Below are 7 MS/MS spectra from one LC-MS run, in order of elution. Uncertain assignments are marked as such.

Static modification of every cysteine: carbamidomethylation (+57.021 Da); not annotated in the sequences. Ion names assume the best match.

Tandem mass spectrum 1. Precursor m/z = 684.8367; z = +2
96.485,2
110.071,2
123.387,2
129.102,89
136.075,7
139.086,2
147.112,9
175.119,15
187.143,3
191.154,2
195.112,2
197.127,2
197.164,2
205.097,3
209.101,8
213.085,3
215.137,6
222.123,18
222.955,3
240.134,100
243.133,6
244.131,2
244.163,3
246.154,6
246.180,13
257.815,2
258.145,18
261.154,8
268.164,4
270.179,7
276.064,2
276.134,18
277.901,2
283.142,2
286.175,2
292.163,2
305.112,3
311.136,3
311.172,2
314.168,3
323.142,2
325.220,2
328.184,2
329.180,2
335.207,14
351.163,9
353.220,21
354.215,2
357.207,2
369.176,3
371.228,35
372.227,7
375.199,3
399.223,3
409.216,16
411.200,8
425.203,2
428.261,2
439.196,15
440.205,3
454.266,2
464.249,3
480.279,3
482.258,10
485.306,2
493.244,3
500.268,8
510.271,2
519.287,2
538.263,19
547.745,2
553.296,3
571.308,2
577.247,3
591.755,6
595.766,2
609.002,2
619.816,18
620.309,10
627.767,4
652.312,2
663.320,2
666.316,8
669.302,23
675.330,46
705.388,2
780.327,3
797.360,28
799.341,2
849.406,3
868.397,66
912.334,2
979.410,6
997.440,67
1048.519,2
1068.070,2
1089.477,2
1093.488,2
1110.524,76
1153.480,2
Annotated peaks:
* 175.119 = y1
* 246.154 = y2
* 409.216 = y3
* 538.263 = y4
* 669.302 = y5
* 797.360 = y6
* 868.397 = y7
* 997.440 = y8
* 1110.524 = y9
* 619.816 = y10^2+
* 258.145 = b2
* 371.228 = b3
* 500.268 = b4
* 571.308 = b5
* 780.327 = y6-NH3
* 1093.488 = y9-NH3
* 240.134 = b2-H2O
* 353.220 = b3-H2O
* 482.258 = b4-H2O
* 553.296 = b5-H2O
* 675.330 = prec-H2O^2+
* 215.137 = LE-CO internal
* 243.133 = LE internal
* 136.075 = imm Y
Peptide candidates:
1) EKLEAQMEYAR as its M+1 isotope 0.99

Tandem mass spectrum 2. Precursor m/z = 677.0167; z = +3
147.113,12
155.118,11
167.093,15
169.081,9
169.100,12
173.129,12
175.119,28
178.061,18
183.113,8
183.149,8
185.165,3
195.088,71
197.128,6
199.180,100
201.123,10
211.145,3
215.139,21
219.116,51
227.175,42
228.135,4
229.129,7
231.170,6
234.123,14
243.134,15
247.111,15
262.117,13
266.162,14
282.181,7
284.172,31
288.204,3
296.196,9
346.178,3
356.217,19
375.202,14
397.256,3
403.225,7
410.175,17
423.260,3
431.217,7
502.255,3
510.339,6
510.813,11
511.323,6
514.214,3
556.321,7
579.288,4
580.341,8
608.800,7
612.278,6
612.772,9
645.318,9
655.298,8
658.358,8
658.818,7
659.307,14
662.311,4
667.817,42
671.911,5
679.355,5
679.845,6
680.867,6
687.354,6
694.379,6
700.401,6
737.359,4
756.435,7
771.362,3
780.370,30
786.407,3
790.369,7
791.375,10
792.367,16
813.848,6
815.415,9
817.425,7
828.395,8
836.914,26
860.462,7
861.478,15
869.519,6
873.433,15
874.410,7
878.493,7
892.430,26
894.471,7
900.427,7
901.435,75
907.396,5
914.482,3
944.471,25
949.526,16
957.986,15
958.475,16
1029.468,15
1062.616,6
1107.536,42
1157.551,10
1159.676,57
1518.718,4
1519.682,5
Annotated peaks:
* 147.113 = y1
* 284.172 = y2
* 397.256 = y3
* 510.339 = y4
* 900.427 = y7
* 1029.468 = y8
* 1157.551 = y9
* 579.288 = y9^2+
* 780.370 = y13^2+
* 836.914 = y14^2+
* 901.435 = y15^2+
* 957.986 = y16^2+
* 227.175 = b2
* 356.217 = b3
* 1518.718 = b13
* 266.162 = y2-H2O
* 771.362 = y13-H2O^2+
* 828.395 = y14-NH3^2+
* 892.430 = y15-H2O^2+
* 199.180 = a2
Peptide candidates:
1) IIEISDSLKECDDLIHK as its M+1 isotope 0.99

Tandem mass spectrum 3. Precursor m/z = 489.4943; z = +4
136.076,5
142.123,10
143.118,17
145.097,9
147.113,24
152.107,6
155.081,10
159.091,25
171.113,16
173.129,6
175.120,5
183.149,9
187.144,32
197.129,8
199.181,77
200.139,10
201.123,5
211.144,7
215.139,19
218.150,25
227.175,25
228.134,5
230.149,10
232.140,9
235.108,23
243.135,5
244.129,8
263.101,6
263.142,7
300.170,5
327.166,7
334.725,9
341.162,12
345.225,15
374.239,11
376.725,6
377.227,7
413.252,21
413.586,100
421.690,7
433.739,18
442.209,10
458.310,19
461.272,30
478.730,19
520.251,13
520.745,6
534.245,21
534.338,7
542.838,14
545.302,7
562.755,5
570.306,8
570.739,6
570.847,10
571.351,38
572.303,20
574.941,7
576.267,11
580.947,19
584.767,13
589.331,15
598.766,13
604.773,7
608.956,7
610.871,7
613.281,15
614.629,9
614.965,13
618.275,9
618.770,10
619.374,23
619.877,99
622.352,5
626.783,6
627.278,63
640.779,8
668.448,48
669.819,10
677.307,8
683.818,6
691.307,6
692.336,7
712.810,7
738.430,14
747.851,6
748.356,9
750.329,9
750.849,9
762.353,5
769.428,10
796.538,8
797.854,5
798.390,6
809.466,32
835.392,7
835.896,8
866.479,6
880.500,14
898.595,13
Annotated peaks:
* 147.113 = y1
* 218.150 = y2
* 374.239 = y4
* 461.272 = y5
* 589.331 = y6
* 576.267 = y11^2+
* 835.392 = y16^2+
* 215.139 = b2
* 200.139 = y2-H2O
* 201.123 = y2-NH3
* 572.303 = y6-NH3
* 197.129 = b2-H2O
* 187.144 = a2
* 835.896 = y16^2+ isotope
Peptide candidates:
1) LTAGINFSPQEGLQSGVAK plus a calcium ion in place of two protons (+37.947 Da), site not determined 0.40

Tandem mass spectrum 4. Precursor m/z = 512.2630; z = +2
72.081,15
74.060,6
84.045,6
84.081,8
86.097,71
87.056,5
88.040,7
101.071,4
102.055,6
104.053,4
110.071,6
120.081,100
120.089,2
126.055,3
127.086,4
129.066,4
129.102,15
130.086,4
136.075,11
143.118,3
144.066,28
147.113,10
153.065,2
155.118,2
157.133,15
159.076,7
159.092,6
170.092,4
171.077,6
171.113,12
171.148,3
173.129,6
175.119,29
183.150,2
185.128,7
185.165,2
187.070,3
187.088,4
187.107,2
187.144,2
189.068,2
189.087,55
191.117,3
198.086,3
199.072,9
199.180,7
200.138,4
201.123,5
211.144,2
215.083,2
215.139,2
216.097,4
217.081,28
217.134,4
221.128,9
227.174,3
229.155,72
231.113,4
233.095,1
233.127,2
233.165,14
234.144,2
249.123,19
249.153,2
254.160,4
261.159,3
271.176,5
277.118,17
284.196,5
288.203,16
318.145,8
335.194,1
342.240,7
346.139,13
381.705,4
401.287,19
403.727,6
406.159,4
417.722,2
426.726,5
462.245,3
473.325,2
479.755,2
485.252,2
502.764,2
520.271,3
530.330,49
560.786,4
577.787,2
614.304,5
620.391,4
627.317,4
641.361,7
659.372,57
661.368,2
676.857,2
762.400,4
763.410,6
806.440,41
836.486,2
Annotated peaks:
* 175.119 = y1
* 288.203 = y2
* 401.287 = y3
* 530.330 = y4
* 659.372 = y5
* 806.440 = y6
* 403.727 = y6^2+
* 217.081 = b2
* 271.176 = y2-NH3
* 641.361 = y5-H2O
* 199.072 = b2-H2O
* 346.139 = b3-H2O
* 88.040 = a1
* 189.087 = a2
* 199.180 = IL-CO internal
* 221.128 = TF-CO internal
* 227.174 = IL internal
* 231.113 = TF-H2O internal
* 249.123 = TF internal
* 277.118 = FE internal
* 406.159 = FEE internal
* 74.060 = imm T
* 84.045 = imm E-H2O
* 86.097 = imm L/I
* 102.055 = imm E
* 120.081 = imm F
Peptide candidates:
1) DTFEEILR as its M+1 isotope 0.99

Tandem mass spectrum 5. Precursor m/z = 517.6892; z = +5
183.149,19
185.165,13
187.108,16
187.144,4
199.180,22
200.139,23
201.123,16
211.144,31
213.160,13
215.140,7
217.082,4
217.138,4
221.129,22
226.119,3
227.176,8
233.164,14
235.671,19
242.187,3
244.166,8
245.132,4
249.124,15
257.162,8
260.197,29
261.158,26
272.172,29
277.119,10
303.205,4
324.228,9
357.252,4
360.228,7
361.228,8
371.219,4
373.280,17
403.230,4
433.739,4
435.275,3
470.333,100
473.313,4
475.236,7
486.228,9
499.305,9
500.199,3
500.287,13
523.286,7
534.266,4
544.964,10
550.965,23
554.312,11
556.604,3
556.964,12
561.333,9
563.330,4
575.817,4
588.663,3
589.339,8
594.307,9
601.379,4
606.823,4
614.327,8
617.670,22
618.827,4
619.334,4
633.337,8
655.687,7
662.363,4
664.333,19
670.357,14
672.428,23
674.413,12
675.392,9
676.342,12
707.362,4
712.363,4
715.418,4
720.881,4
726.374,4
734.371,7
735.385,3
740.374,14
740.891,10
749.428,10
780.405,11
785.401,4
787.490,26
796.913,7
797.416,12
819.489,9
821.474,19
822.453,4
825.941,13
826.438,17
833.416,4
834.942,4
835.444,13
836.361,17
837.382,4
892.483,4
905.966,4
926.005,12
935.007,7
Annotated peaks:
* 260.197 = y2
* 373.280 = y3
* 187.144 = y3^2+
* 470.333 = y4
* 235.671 = y4^2+
* 601.379 = y5
* 715.418 = y6
* 200.139 = b2
* 589.339 = b5
* 675.392 = b12^2+
* 523.286 = b14^3+
* 834.942 = b15^2+
* 556.964 = b15^3+
* 935.007 = b17^2+
* 242.187 = y2-H2O
* 500.287 = y9-NH3^2+
* 825.941 = b15-H2O^2+
* 826.438 = b15-NH3^2+
* 926.005 = b17-H2O^2+
* 324.228 = PLL internal
* 835.444 = b15^2+ isotope
Peptide candidates:
1) AKFEIILGRPSHMSTLSNMPLLK as its M+1 isotope 0.90

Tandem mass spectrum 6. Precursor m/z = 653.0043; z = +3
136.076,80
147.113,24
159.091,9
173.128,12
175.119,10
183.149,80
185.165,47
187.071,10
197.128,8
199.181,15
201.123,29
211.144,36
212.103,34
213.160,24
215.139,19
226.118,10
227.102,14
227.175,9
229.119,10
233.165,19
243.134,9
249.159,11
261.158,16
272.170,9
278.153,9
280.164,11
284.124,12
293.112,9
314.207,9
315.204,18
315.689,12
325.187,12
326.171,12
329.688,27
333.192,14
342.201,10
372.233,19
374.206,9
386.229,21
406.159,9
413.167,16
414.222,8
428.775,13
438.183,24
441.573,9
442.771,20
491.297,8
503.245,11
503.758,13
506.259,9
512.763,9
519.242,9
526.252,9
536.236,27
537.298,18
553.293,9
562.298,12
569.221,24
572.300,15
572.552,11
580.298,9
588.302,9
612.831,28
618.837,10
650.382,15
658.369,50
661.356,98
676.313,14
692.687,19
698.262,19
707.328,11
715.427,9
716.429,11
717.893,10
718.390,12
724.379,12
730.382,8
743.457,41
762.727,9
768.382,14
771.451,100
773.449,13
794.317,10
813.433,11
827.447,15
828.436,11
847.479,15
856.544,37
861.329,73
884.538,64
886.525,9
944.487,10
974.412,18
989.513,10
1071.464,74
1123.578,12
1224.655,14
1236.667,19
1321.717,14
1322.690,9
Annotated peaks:
* 147.113 = y1
* 278.153 = y2
* 438.183 = y3
* 569.221 = y4
* 698.262 = y5
* 861.329 = y6
* 974.412 = y7
* 1071.464 = y8
* 536.236 = y8^2+
* 658.369 = b5
* 329.688 = b5^2+
* 771.451 = b6
* 386.229 = b6^2+
* 884.538 = b7
* 442.771 = b7^2+
* 491.297 = b8^2+
* 249.159 = a2
* 743.457 = a6
* 856.544 = a7
* 374.206 = PIY internal
* 794.317 = PIYEMC internal
* 136.076 = imm Y
Peptide candidates:
1) YLRPQLLPIYEMCMK as its M+2 isotope 0.99

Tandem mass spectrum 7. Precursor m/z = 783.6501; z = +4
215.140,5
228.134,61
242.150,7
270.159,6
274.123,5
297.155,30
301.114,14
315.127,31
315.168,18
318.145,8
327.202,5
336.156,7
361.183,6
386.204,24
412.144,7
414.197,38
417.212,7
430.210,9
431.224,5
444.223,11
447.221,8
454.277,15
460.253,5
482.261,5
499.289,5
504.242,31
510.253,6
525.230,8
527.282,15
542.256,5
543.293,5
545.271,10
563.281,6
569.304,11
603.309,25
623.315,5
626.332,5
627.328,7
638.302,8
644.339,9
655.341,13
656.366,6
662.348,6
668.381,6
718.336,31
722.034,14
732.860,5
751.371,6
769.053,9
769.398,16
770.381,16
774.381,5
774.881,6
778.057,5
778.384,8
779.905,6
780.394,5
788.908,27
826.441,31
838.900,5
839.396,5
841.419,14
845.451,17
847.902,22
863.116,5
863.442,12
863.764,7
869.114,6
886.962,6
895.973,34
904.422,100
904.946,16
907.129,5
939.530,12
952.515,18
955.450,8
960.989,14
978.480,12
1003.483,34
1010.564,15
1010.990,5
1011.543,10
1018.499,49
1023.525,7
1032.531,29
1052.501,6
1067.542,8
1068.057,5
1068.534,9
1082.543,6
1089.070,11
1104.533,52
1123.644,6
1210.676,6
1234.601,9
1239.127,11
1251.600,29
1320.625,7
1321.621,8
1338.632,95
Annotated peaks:
* 454.277 = y4
* 569.304 = y5
* 826.441 = y8
* 939.530 = y9
* 1010.564 = y10
* 1123.644 = y11
* 1210.676 = y12
* 788.908 = y16^2+
* 845.451 = y17^2+
* 895.973 = y18^2+
* 952.515 = y19^2+
* 1032.531 = y20^2+
* 1089.070 = y21^2+
* 1239.127 = y24^2+
* 869.114 = y25^3+
* 315.127 = b3
* 414.197 = b4
* 527.282 = b5
* 655.341 = b6
* 955.450 = b9
* 1068.534 = b10
* 779.905 = y16-H2O^2+
* 780.394 = y16-NH3^2+
* 886.962 = y18-H2O^2+
* 1023.525 = y20-H2O^2+
* 510.253 = b5-NH3
* 1052.501 = b20-H2O^2+
* 386.204 = a4
* 499.289 = a5
* 228.134 = LGG internal
* 242.150 = AIG internal
* 301.114 = QN[+0.9840]G internal
* 327.202 = NVL internal
Peptide candidates:
1) AENVLQN[+0.9840]GQICLTLGGDHSIAIGTVDAHVK 0.90
2) AENVLQNGQ[+0.9840]ICLTLGGDHSIAIGTVDAHVK 0.05

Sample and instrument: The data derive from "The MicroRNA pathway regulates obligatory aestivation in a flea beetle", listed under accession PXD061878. Organism(s): Psylliodes chrysocephalus. Sample details: material: whole body, adult females (pool of 4). Cleavage enzyme: trypsin. For these measurements the instrument was Q Exactive and fragmentation was done by HCD.